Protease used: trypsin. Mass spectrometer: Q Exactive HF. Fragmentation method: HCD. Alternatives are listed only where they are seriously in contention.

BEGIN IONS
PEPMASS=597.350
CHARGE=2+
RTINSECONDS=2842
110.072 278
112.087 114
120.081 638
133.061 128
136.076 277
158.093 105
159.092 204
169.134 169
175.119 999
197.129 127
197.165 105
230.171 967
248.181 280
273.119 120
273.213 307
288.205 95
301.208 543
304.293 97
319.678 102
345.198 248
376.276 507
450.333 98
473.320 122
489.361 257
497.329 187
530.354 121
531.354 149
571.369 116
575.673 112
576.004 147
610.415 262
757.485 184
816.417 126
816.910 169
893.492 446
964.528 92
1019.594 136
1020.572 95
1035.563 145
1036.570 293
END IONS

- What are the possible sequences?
  (tmt)-APVLFFDR
Confidence: 99%

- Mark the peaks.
  112.087 imm(R-NH3); 120.081 imm(F); 158.093 y1-NH3; 169.134 internal PV-CO; 175.119 y1; 197.129 internal PV; 230.171 whole tag; 273.119 y2-NH3; 273.213 a1; 301.208 b1; 497.329 b3; 610.415 b4; 757.485 b5; 893.492 y7

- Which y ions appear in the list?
  y1 and y7.

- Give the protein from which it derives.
  ATP-binding cassette subfamily C member 4 (Abcc4, F1M3J4), residues 808 to 815.